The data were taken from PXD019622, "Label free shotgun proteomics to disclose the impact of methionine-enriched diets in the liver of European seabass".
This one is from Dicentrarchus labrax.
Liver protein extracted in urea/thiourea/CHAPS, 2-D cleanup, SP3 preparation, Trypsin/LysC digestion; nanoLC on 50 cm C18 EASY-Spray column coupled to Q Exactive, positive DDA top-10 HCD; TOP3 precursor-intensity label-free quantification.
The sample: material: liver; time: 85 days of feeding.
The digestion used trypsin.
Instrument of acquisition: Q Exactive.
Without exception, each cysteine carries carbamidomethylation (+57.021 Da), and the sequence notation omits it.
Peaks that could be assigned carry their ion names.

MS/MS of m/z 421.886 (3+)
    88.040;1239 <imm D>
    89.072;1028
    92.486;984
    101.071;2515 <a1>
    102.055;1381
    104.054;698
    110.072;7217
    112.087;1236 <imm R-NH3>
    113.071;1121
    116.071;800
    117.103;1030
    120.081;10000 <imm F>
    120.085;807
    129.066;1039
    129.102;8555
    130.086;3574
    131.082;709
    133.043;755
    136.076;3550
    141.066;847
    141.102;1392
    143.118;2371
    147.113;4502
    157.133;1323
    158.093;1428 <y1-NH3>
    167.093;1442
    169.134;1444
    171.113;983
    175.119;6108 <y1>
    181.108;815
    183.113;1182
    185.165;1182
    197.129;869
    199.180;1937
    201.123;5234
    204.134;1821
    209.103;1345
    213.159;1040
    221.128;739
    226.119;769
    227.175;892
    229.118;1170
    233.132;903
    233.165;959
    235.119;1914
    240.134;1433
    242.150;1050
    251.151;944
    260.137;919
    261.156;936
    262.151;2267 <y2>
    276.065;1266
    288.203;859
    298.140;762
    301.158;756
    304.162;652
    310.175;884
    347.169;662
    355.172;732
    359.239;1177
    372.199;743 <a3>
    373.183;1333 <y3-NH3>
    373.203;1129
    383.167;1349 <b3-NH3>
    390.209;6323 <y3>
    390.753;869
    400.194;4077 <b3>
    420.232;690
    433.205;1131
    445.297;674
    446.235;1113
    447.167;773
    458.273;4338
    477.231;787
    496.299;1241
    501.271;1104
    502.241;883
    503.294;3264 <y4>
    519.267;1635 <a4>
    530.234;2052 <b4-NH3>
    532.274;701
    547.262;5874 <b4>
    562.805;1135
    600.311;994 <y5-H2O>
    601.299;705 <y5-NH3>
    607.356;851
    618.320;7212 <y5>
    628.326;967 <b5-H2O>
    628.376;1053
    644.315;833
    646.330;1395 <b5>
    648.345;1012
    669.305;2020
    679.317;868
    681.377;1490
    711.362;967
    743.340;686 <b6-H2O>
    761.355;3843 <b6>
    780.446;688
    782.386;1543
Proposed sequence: QRDFVDIQSR
Posterior probability: 99%
Alternatives: none close
Modified residues: none
Elemental formula: C53H86N18O18
Theoretical neutral mass: 1262.6367 Da
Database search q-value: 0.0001
From protein: Metalloendopeptidase (LOC127351996, A0A8C4HRP6)
Organism: Dicentrarchus labrax
Precursor neutral mass: 1262.636 Da